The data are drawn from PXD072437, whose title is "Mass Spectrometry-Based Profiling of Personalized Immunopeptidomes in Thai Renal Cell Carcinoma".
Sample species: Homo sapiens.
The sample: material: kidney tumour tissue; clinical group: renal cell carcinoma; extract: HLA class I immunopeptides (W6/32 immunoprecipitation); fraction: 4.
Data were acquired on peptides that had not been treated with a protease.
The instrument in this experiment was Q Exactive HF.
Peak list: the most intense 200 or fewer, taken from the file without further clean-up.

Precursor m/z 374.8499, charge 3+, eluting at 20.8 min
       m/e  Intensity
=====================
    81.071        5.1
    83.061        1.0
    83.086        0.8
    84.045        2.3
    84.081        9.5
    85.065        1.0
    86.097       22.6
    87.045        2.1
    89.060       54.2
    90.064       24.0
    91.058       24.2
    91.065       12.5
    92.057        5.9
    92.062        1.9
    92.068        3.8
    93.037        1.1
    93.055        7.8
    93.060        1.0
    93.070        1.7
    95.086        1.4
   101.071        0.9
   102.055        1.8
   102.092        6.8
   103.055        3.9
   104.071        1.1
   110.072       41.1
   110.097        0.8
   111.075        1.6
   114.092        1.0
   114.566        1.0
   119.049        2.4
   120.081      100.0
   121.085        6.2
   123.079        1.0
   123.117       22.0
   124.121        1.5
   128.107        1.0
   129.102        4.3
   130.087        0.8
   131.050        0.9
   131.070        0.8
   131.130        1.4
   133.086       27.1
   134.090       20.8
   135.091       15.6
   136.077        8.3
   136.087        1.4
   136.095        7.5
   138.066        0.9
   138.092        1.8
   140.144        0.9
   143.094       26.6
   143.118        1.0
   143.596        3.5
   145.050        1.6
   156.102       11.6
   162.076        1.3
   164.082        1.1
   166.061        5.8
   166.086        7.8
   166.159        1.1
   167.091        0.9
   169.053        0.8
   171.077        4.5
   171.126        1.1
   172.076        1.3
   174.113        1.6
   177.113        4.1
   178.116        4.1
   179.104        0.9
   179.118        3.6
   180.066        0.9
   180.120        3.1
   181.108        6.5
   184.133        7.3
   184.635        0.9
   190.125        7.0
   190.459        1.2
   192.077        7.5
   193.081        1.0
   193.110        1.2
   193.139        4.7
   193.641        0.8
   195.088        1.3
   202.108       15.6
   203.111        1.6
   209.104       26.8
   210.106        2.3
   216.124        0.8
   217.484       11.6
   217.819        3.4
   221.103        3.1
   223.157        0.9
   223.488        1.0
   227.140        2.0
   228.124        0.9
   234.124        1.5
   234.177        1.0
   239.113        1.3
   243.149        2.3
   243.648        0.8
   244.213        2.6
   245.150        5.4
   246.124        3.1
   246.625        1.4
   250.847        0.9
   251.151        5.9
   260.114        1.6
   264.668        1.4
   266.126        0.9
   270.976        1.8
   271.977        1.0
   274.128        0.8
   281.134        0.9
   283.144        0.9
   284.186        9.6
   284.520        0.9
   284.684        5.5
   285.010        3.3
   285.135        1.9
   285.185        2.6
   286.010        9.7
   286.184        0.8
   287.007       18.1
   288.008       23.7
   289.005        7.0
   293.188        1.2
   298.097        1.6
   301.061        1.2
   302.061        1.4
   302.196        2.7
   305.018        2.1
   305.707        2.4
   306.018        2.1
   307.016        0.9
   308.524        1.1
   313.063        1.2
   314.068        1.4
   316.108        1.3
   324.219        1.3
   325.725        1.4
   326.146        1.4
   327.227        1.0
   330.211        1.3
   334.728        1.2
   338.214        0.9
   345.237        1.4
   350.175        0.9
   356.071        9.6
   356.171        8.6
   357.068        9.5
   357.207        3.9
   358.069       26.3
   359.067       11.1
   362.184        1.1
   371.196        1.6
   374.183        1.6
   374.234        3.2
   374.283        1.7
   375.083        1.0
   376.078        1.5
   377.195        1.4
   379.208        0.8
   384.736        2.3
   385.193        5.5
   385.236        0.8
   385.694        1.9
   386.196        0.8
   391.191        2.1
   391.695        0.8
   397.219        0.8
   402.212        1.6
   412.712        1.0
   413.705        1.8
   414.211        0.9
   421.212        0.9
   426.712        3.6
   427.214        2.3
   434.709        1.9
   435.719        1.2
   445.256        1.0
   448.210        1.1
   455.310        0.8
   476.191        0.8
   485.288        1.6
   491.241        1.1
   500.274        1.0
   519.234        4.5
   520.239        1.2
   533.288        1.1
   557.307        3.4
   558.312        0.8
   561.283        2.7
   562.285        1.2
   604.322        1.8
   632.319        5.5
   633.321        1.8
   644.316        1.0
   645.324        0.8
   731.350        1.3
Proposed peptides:
1) AHFYLHTSF (prob. 0.98)
Share of listed intensity explained: 28%
Source protein: Carbohydrate sulfotransferase 12 (CHST12, Q9NRB3)
Protein's organism: Homo sapiens
Precursor neutral mass: 1121.528 Da
Residues the ladder does not order: A1-H2
Fragment annotation: 166.086 is y1; 209.104 is b2; 356.171 is b3; 519.234 is b4; 632.319 is b5; 385.193 is b6++; 435.719 is b7++; 426.712 is b7-H2O++; 181.108 is a2; 491.241 is a4; 604.322 is a5; 326.146 is internal HTS; 414.211 is internal YLH; 561.283 is internal HFYL; 86.097 is imm(L/I); 110.072 is imm(H); 120.081 is imm(F); 136.077 is imm(Y); 111.075 is imm(H) M+1; 121.085 is imm(F) M+1; 167.091 is y1 M+1; 210.106 is b2 M+1; 385.694 is b6++ M+1; 386.196 is b6++ M+2; 427.214 is b7-H2O++ M+1; 520.239 is b4 M+1; 562.285 is internal HFYL M+1; 633.321 is b5 M+1